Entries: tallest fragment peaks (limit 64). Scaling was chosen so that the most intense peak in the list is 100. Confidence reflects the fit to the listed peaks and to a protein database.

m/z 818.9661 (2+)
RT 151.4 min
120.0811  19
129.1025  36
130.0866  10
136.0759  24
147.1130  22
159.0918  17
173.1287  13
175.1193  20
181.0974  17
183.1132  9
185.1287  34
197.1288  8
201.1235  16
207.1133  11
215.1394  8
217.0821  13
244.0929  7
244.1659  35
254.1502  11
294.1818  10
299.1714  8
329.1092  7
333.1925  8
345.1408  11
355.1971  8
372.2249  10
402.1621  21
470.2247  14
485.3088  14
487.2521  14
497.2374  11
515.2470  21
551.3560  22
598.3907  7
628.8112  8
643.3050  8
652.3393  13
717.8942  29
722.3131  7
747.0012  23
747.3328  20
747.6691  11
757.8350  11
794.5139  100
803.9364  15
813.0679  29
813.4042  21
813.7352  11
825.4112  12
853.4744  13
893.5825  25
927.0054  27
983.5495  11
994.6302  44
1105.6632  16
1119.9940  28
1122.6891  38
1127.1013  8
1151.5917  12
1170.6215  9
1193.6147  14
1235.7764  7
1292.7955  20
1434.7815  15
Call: TDQGLQTVPVILQPK
Confidence in the match: 99%
PTMs: none
Formula: C73H125N19O23
Share of listed intensity explained: 52%
Backbone bonds with an ion: 12 of 14
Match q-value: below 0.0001
Organism: Drosophila melanogaster
Residues the ladder does not order: T1-D2, P9-V10
Peaks accounted for:
- 129.10: y1-H2O
- 130.09: y1-NH3
- 147.11: y1
- 173.13: int(TV-CO)
- 183.11: int(TV-H2O)
- 197.13: int(VP)
- 201.12: int(TV)
- 217.08: b2
- 244.09: int(DQ)
- 244.17: y2
- 299.17: int(QGL)
- 345.14: b3
- 355.20: y3-NH3
- 372.22: y3
- 402.16: b4
- 485.31: y4
- 487.25: a5
- 497.24: b5-H2O
- 515.25: b5
- 551.36: int(PVILQ)
- 598.39: y5
- 643.31: b6
- 794.51: y7
- 825.41: b8-H2O
- 893.58: y8
- 994.63: y9
- 1105.66: y10-NH3
- 1122.69: y10
- 1235.78: y11
- 1292.80: y12

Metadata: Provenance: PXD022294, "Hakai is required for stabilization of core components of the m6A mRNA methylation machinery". The sample material stems from Drosophila melanogaster. Experimental condition: strain: S2R+; material: cells; genotype: control knockdown (lacZ dsRNA). Proteins were digested with trypsin. Spectra from Q Exactive Plus, fragmentation method HCD.